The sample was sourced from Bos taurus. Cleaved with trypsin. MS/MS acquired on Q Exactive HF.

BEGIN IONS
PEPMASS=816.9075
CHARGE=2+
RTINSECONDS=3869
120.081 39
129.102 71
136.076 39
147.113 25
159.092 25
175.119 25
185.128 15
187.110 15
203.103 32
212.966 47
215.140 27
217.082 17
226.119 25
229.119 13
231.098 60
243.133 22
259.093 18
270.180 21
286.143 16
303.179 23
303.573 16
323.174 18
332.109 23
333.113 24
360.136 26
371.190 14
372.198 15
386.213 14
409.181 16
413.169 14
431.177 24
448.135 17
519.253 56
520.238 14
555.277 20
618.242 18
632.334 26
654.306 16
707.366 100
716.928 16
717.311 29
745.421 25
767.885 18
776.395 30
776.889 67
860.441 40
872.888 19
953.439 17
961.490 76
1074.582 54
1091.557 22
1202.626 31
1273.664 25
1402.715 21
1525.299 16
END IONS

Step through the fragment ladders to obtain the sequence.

With m/z 816.9075 and charge 2+, the precursor has a neutral mass of 1631.800 Da.

y fragments, read from the C-terminus, starting with one water and one proton (19.018):
y1 175.119: +156.101 = R
y2 303.179: +128.060 = Q
y4 519.253: +216.074 = tentatively D + T, or E + S, order unknown
y5 632.334: +113.081 = L/I
y6 745.421: +113.087 = L/I
y7 860.441: +115.020 = D
y8 961.490: +101.049 = T
y9 1074.582: +113.092 = L/I
y10 1202.626: +128.044 = Q
y11 1273.664: +71.038 = A
y12 1402.715: +129.051 = E
Whole peptide (MH+) minus the last y ion: 230.09 = tentatively E + T, or M + V, order unknown

b series, read from the N-terminus, starting from a proton (1.007):
b2 231.098: +230.091 = tentatively E + T, or M + V, order unknown
b3 360.136: +129.038 = E
b4 431.177: +71.041 = A

That gives (230.091 Da)EAQLTDLL(216.074 Da)QR; these steps do not settle the rest. Leu and Ile weigh the same, so both are written L.

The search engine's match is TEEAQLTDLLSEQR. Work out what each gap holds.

TE weighs 230.090, for the gap of 230.091.
SE weighs 216.075, for the gap of 216.074.
The whole peptide comes to 1631.800 Da, against 1631.800 measured.

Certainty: confident
Ions assigned: y1 = 175.119; y2 = 303.179; y4 = 519.253; y5 = 632.334; y6 = 745.421; y7 = 860.441; y8 = 961.490; y9 = 1074.582; y10 = 1202.626; y11 = 1273.664; y12 = 1402.715; b2 = 231.098; b3 = 360.136; b4 = 431.177; b4-H2O = 413.169; b6-H2O = 654.306; a2 = 203.103